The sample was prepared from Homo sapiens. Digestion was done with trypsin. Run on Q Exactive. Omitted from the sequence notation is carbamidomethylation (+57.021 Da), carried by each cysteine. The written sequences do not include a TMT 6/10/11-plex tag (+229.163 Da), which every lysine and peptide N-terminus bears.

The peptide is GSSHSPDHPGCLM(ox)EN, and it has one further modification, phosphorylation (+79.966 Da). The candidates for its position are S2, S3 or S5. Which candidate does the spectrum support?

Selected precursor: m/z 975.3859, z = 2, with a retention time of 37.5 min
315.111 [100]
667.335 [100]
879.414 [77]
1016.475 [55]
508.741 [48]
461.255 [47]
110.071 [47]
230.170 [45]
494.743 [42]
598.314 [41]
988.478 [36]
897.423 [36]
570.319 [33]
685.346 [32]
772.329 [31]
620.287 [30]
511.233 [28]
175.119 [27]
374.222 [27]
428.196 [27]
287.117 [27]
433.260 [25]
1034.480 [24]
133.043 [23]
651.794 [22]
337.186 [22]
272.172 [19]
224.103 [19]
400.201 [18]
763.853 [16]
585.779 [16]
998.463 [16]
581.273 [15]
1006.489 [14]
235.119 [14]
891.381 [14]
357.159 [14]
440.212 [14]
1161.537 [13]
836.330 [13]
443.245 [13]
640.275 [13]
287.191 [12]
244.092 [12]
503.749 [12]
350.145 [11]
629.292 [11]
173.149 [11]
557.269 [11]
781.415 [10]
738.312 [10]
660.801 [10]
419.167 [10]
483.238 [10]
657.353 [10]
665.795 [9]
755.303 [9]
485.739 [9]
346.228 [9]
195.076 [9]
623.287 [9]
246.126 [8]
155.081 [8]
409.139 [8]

The residue carrying it is S5: GSSHS(ph)PDHPGCLM(ox)EN. Supporting ion data: b3 at 461.255 and b4 at 598.314. Fit: S5, not S3. b2 at 374.222, b3 at 461.255 and b4 at 598.314 can be explained by S5 but not by S2.

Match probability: 99%
Assignments: 315.111 internal PGC, 667.335 b5-98, 879.414 b7-98, 1016.475 b8-98, 508.741 b8-98^2, 461.255 b3, 110.071 imm(H), 230.170 intact tag, 598.314 b4, 570.319 a4, 772.329 y7-64, 374.222 b2, 428.196 internal PGCL, 433.260 a3, 133.043 imm(C(cam)), 585.779 b10-98^2, 440.212 b7-98^2, 836.330 y7, 443.245 b3-18, 287.191 b1, 244.092 y2-18, 350.145 internal PDH, 557.269 b9-98^2, 665.795 b11-98^2, 346.228 a2, 409.139 y3